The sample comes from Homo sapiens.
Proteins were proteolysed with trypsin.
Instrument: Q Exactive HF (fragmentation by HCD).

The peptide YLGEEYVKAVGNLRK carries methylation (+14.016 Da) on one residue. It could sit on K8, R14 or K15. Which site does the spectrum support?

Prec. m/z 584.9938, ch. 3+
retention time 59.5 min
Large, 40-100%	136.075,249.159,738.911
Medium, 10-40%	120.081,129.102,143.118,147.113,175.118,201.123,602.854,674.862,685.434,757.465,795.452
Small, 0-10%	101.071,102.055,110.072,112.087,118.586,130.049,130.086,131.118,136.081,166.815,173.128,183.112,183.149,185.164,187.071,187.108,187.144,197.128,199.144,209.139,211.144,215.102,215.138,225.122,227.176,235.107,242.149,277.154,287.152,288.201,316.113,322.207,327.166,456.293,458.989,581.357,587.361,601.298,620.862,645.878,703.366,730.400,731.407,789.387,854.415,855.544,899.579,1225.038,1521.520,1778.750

K8 carries the modification: YLGEEYVK[Methyl]AVGNLRK. y5 at 587.361 and y7 at 757.465 can be explained by K8 but not by R14. A fit to y1 at 147.113, y5 at 587.361 and y7 at 757.465 is obtained with K8 and not with K15.

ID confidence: 0.90
Matched peaks: y1 (147.113), y5 (587.361), y7 (757.465), y8 (899.579), y10++ (581.357), y11++ (645.878), y13++ (738.911), y14++ (795.452), b2 (277.154), y1-H2O (129.102), y1-NH3 (130.086), y13-NH3++ (730.400), a2 (249.159), internal GE (187.071), internal GEE (316.113), Imm-E (102.055), Imm-R-NH3 (112.087), Imm-Y (136.075)